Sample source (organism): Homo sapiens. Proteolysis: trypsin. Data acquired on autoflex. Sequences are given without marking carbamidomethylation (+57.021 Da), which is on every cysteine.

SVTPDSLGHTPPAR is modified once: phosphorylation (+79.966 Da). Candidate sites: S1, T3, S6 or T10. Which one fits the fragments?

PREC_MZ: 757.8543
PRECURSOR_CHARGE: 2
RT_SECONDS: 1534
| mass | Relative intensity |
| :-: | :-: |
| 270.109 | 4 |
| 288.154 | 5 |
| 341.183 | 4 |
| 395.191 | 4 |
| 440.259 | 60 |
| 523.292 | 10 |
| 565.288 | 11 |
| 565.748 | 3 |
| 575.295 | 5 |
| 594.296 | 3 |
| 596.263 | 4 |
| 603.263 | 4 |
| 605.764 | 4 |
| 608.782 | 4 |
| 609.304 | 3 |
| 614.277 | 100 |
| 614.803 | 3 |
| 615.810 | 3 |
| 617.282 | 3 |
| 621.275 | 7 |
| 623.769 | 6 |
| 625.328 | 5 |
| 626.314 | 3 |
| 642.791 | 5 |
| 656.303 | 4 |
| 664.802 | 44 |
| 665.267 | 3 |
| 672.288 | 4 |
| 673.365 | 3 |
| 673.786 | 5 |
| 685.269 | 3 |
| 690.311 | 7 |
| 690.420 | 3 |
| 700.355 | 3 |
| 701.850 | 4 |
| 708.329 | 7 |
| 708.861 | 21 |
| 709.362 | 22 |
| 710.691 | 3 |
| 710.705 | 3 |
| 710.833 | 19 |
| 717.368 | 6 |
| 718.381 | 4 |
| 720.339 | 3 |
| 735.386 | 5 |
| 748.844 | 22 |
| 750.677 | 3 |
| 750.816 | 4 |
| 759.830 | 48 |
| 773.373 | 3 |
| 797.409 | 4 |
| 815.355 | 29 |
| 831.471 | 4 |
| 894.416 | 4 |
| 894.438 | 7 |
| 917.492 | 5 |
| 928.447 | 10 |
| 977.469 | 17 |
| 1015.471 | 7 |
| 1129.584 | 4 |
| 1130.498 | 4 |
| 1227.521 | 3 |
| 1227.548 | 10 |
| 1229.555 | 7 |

Assigned site T10: SVTPDSLGHT[Phospho]PPAR. y7 at 815.355, b9 at 894.438 and y8 at 928.447 can be explained by T10 but not by S6. For y11(2+) at 614.277, y7 at 815.355 and y11 at 1227.548, T10 gives a match and placement on T3 gives none. Judged by y11(2+) at 614.277, y12(2+) at 664.802 and y7 at 815.355, the fit is to T10 and not to S1.

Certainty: 0.99
Peak identities: 440.259 = y4, 621.275 = y5, 815.355 = y7, 928.447 = y8, 1015.471 = y9, 1130.498 = y10, 565.748 = y10(2+), 1227.548 = y11, 614.277 = y11(2+), 664.802 = y12(2+), 288.154 = b3, 700.355 = b7, 894.438 = b9, 523.292 = y5-H3PO4, 603.263 = y5-H2O, 917.492 = y9-H3PO4, 1129.584 = y11-H3PO4, 565.288 = y11-H3PO4(2+), 605.764 = y11-NH3(2+), 615.810 = y12-H3PO4(2+), 977.469 = b10-H3PO4, 708.861 = p-H3PO4(2+), 748.844 = p-H2O(2+), 709.362 = p-H3PO4(2+) 13C